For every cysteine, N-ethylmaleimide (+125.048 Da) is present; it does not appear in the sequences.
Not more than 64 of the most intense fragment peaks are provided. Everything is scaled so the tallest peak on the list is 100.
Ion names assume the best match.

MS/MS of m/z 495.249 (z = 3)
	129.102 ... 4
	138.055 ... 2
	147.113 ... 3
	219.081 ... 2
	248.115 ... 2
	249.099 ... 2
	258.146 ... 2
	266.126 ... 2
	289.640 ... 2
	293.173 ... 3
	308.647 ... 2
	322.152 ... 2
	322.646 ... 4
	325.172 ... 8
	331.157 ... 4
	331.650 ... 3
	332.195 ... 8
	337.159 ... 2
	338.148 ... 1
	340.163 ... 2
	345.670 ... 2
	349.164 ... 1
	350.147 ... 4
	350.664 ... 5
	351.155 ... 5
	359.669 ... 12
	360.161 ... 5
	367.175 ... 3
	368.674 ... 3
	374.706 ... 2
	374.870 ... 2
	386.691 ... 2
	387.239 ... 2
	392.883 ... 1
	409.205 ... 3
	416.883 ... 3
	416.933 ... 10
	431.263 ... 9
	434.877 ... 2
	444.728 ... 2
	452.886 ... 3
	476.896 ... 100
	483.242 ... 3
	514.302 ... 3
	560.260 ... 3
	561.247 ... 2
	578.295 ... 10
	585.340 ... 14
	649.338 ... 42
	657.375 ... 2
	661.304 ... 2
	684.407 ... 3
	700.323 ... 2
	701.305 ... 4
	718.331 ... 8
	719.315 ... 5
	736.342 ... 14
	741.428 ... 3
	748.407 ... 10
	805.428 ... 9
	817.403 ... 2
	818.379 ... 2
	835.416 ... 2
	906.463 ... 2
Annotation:
147.11,y1+ +K
332.20,y3+ +GQ
431.26,y4+ +V
578.30,y5+ +M[Oxidation]
649.34,y6+ +A
325.17,y6++
748.41,y7+ +V
374.71,y7++
805.43,y8+ +G
266.13,b2+ +QH
367.18,b3+ +T
289.64,b5++ +PN
340.16,b6++ +T
736.34,b7+ +G
368.67,b7++
835.42,b8+ +V
129.10,y1-H2O+
258.15,y2-NH3+
514.30,y5-CH4SO+
585.34,y6-CH4SO+
293.17,y6-CH4SO++
684.41,y7-CH4SO+
741.43,y8-CH4SO+
248.12,b2-H2O+
249.10,b2-NH3+
349.16,b3-H2O+
350.15,b3-NH3+
560.26,b5-H2O+
561.25,b5-NH3+
661.30,b6-H2O+
331.16,b6-H2O++
331.65,b6-NH3++
718.33,b7-H2O+
719.32,b7-NH3+
359.67,b7-H2O++
360.16,b7-NH3++
817.40,b8-H2O+
818.38,b8-NH3+
409.21,b8-H2O++
219.08,internal-AM[Oxidation]
Match: QHTPNTGVAM[Oxidation]VGQK
Estimated probability: 99%
Molecular formula: C61H102N20O21S; Share of listed intensity explained: 57%; Backbone bonds with an ion: 10 of 13; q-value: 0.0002; Measured neutral mass: 1482.725 Da; Residues the ladder does not order: Q1-H2, P4-N5, G12-Q13

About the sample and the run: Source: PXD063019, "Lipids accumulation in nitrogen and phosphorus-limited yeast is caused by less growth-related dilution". Organisms in this study: Yarrowia lipolytica and Rhodotorula toruloides. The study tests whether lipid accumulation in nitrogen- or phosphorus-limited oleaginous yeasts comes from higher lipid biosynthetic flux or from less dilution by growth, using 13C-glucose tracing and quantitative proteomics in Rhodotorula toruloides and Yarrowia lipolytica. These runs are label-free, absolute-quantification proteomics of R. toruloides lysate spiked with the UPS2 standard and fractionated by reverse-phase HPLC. Conditions of this sample: strain: IFO0880; material: cells; method: label-free data-dependent acquisition, Orbitrap Fusion Lumos. Protease used: trypsin. Fragmentation = HCD.